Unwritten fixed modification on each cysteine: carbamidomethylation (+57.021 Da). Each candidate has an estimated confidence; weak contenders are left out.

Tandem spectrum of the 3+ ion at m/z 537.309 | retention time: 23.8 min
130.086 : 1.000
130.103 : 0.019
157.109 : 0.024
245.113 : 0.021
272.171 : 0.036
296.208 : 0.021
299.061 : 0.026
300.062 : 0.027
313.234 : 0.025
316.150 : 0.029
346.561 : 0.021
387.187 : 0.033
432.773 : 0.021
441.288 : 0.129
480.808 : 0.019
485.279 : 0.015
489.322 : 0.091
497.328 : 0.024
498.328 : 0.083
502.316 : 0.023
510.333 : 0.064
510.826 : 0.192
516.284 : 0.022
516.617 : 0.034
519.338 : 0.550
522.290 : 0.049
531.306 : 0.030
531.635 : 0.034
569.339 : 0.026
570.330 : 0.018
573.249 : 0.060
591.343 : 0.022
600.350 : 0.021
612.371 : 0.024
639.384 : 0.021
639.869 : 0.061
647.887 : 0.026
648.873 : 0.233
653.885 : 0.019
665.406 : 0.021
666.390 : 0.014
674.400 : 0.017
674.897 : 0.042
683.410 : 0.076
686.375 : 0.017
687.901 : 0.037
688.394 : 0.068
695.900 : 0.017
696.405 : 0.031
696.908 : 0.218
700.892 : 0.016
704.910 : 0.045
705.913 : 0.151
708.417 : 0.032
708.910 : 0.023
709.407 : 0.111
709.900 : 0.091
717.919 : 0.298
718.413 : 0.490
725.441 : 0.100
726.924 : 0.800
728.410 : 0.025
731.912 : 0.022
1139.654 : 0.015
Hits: {"(me2)-ESAAADK(me2)RPTVRPR": 0.90}
Molecular formula: C68H120N24O21
Calculated mass: 1608.9060 Da
Bond coverage: 8 of 13
Species: Mus musculus
Observed mass: 1608.905 Da
Residues the ladder does not order: A5-D6, K7-R8, P9-R12
Annotated peaks: y2 at 272.171 | y6 at 725.441 | y8^2+ at 519.338 | y10^2+ at 612.371 | y11^2+ at 647.887 | y12^2+ at 683.410 | y13^2+ at 726.924 | b2 at 245.113 | b3 at 316.150 | b4 at 387.187 | b6 at 573.249 | b13^2+ at 718.413 | y1-18 at 157.109 | y6-17 at 708.417 | y8-18^2+ at 510.333 | y8-17^2+ at 510.826 | y12-18^2+ at 674.400 | y12-17^2+ at 674.897 | y13-18^2+ at 717.919 | b13-18^2+ at 709.407 | b13-17^2+ at 709.900 | a1 at 130.086 | prec-18^3+ at 531.306 | prec-17^3+ at 531.635 | internal-K(me2)R at 313.234

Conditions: The origin of the sample is Mus musculus. Recorded for this sample: strain: C57BL/6; material: primary cortical neurons (embryonic, 7 days in vitro); medium: neurobasal medium with B27; extract: N-terminal peptide enrichment (TAILS); fraction: fraction 2. Enzymatic digestion was performed using trypsin. The instrument in this experiment was LTQ Orbitrap; ions were fragmented by HCD.